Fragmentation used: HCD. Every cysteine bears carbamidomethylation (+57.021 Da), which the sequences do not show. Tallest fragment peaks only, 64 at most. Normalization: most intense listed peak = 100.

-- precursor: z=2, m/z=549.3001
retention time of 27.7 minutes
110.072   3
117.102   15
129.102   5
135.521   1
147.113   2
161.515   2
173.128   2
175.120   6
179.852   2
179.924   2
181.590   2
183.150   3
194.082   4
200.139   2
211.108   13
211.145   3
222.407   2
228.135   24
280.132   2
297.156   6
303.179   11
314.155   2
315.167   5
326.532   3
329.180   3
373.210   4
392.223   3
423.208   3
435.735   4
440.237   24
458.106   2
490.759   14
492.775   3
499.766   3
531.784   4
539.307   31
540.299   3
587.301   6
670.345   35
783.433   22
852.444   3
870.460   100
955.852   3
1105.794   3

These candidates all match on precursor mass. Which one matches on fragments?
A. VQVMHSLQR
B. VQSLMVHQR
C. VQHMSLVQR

B
For the b and y ions, the match counts are 6 for A, 12 for B and 6 for C.

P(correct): 0.99
Peak annotations:
  870.460 y7
  670.345 y5
  539.307 y4
  228.135 b2
  440.237 y3
  783.433 y6
  490.759 y8-H2O 2+
  211.108 b2-NH3
  303.179 y2
  297.156 b3-H2O
  175.120 y1
  315.167 b3
  435.735 y7 2+
  540.299 parent-H2O 2+
  499.766 y8 2+
  852.444 y7-H2O
  423.208 y3-NH3
  110.072 imm H
  392.223 y6 2+
  200.139 a2